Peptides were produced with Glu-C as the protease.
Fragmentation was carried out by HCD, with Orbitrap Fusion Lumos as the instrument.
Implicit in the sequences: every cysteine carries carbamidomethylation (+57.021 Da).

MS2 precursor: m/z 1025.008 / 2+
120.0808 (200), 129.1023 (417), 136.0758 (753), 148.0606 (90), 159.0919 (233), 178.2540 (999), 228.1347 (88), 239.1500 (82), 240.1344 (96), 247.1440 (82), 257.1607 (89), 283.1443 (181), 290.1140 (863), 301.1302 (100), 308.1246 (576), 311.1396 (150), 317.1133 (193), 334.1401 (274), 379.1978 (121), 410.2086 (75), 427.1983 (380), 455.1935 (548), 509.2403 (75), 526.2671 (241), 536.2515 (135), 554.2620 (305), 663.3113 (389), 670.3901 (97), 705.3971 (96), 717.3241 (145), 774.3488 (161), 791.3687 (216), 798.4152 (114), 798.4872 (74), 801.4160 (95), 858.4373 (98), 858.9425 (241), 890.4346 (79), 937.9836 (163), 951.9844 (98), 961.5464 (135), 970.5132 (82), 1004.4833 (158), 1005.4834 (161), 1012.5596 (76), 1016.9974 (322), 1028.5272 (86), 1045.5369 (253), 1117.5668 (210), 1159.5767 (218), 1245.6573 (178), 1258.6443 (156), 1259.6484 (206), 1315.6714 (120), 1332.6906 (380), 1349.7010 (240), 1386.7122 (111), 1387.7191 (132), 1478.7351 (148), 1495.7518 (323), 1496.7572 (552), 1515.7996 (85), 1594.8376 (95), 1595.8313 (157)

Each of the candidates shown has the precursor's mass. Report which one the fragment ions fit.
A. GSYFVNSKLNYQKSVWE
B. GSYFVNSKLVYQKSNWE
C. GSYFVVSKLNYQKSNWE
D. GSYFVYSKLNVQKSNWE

The answer is GSYFVYSKLNVQKSNWE, option D.

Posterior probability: 99%
Annotated peaks:
Imm-F: 120.0808
Imm-Y: 136.0758
y1: 148.0606
Imm-W: 159.0919
internal LN: 228.1347
internal FV: 247.1440
internal QK: 257.1607
internal YF-CO: 283.1443
b3-H2O: 290.1140
internal NW: 301.1302
b3: 308.1246
internal YF: 311.1396
y2: 334.1401
internal YSK: 379.1978
internal YFV: 410.2086
a4: 427.1983
b4: 455.1935
a5: 526.2671
b5-H2O: 536.2515
b5: 554.2620
y5: 663.3113
b6: 717.3241
y6-NH3: 774.3488
y6: 791.3687
b14^2: 801.4160
b15^2: 858.4373
y7: 890.4346
y8: 1004.4833
y8+i: 1005.4834
b9: 1045.5369
y9: 1117.5668
b10: 1159.5767
y10: 1245.6573
b11: 1258.6443
b11+i: 1259.6484
y11-NH3: 1315.6714
y11: 1332.6906
b12: 1386.7122
b12+i: 1387.7191
y12-NH3: 1478.7351
y12: 1495.7518
y12+i: 1496.7572
y13: 1594.8376
y13+i: 1595.8313